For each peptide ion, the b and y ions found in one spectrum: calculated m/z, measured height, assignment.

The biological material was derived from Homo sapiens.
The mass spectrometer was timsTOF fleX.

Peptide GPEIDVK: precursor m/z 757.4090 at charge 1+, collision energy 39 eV
• mz 284.124 intens 839 b3+
• mz 397.208 intens 1000 b4+
• mz 474.292 intens 476 y4+
• mz 512.235 intens 73 b5+
• mz 603.335 intens 452 y5+
• mz 611.304 intens 379 b6+
• mz 700.388 intens 226 y6+

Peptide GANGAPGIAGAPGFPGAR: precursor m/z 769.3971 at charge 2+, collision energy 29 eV
• mz 300.130 intens 612 b4+
• mz 371.167 intens 837 b5+
• mz 400.230 intens 816 y4+
• mz 468.220 intens 265 b6+
• mz 604.320 intens 272 y6+
• mz 638.326 intens 367 b8+
• mz 701.373 intens 1000 y7+
• mz 709.363 intens 211 b9+
• mz 766.384 intens 340 b10+
• mz 772.410 intens 367 y8+
• mz 829.432 intens 646 y9+
• mz 837.421 intens 667 b11+
• mz 900.469 intens 463 y10+
• mz 934.474 intens 177 b12+
• mz 991.496 intens 320 b13+
• mz 1013.553 intens 367 y11+
• mz 1070.574 intens 497 y12+
• mz 1138.564 intens 354 b14+
• mz 1167.627 intens 749 y13+
• mz 1235.617 intens 197 b15+

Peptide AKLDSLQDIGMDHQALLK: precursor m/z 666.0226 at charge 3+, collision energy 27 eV
• mz 260.197 intens 492 y2+
• mz 313.223 intens 442 b3+
• mz 428.250 intens 517 b4+
• mz 444.318 intens 508 y4+
• mz 478.255 intens 458 y8++
• mz 515.282 intens 375 b5+
• mz 563.308 intens 792 y10++
• mz 684.851 intens 692 y12++
• mz 709.436 intens 208 y6+
• mz 812.393 intens 433 b15++
• mz 824.462 intens 475 y7+
• mz 842.422 intens 767 y15++
• mz 868.935 intens 383 b16++
• mz 871.452 intens 358 b8+
• mz 898.964 intens 1000 y16++
• mz 925.477 intens 808 b17++
• mz 984.536 intens 342 b9+
• mz 1012.524 intens 308 y9+
• mz 1125.609 intens 433 y10+

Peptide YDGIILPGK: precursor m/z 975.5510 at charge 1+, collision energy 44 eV
• mz 301.187 intens 681 y3+
• mz 414.271 intens 596 y4+
• mz 449.203 intens 670 b4+
• mz 527.355 intens 606 y5+
• mz 562.287 intens 266 b5+
• mz 675.371 intens 1000 b6+
• mz 697.461 intens 755 y7+
• mz 812.488 intens 713 y8+